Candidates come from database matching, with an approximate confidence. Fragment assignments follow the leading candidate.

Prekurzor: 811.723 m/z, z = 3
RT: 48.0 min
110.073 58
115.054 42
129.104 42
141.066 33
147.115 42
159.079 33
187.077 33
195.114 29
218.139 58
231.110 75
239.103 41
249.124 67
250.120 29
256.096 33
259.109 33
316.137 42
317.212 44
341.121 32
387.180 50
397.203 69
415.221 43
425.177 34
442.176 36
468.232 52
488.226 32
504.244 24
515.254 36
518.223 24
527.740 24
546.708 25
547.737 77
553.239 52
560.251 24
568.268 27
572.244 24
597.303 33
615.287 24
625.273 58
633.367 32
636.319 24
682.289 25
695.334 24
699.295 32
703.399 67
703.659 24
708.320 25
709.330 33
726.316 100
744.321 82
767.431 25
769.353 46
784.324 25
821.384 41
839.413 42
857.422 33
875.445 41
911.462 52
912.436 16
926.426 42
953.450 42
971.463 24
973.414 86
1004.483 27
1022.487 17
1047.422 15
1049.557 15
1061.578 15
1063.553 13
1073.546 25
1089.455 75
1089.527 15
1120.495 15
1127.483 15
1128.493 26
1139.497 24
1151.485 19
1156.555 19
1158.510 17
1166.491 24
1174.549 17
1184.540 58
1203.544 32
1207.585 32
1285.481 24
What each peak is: {"147.115": "y1", "317.212": "y3", "703.399": "y7", "875.445": "y9", "1004.483": "y10", "744.321": "b7", "857.422": "b8", "971.463": "b9", "129.104": "y1-H2O", "636.319": "y14-NH3++", "259.109": "b2-H2O", "625.273": "b6-H2O", "726.316": "b7-H2O", "839.413": "b8-H2O", "953.450": "b9-H2O", "1128.493": "b11-NH3", "1184.540": "b12-H2O", "249.124": "a2", "415.221": "internal-SEVV", "110.073": "imm H"}
What it could be:
* EFGATHTINSSGLGGEGDASEVVAK, 0.90
Mods: none
Molecular formula: C102H161N29O40
Backbone bonds with an ion: 8 of 24
Organism: Corynebacterium glutamicum
Residues whose order the peaks leave open: E1-T7, S10-G15, G17-D18, A19-V22, V23-A24

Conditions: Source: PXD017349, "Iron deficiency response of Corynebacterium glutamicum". The sample analysed here came from Corynebacterium glutamicum ATCC 13032. Experimental condition: strain: ATCC 13032; genotype: wild type; material: cells; medium: glucose minimal medium; time: late exponential phase; treatment: regular iron; dose: 36 µM iron. Proteolysis: trypsin. Spectra from TripleTOF 6600.